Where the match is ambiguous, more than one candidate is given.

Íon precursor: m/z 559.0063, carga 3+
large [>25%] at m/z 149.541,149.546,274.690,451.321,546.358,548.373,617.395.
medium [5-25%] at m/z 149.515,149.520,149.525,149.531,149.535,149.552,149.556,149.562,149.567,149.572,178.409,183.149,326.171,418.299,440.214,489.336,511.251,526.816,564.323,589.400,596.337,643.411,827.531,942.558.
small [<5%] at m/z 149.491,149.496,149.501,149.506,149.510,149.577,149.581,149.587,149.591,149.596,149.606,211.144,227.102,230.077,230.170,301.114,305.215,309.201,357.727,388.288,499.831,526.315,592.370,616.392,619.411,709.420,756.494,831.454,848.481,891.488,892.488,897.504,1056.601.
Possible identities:
#1 [TMTpro]-LAGAPLDNAPK[TMTpro] (secure, 99%)
Modifications: a TMTpro tag on the N-terminus and a TMTpro tag on K11
Chemical formula: C63[13C]14H129N15[15N]4O21
Protein: Large ribosomal subunit protein bL12m (MRPL12, P52815)
Protein positions: 48-58
Specificity: one end was not made by the enzyme
Residues whose order the peaks leave open: P5-L6
Interpreted peaks: int(PL-CO) at 183.149, int(PL) at 211.144, int(DN) at 230.077, y2²⁺ at 274.690, int(DNA) at 301.114, intact tag at 305.215, int(PLD) at 326.171, b1 at 418.299, int(PLDN) at 440.214, y1 at 451.321, b2 at 489.336, int(PLDNA) at 511.251, b3 at 546.358, y2 at 548.373, a4 at 589.400, b4 at 617.395, y3 at 619.411, b6 at 827.531, y5-NH3 at 831.454, y5 at 848.481, b7 at 942.558, b8 at 1056.601

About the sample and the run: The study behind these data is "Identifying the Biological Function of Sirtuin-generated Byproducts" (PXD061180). Sampled organism(s): Homo sapiens. Sample details: strain: HCT116; material: cell lysate; extract: soluble fraction after 48-58 °C heat gradient; multiplexed treatments: water control, O-acetyl-ADP-ribose, ADP-ribose, nicotinamide, NAD, AMP (1 mM each). The peptides result from digestion with trypsin. The spectra come from Orbitrap Fusion Lumos, and fragmentation was by HCD.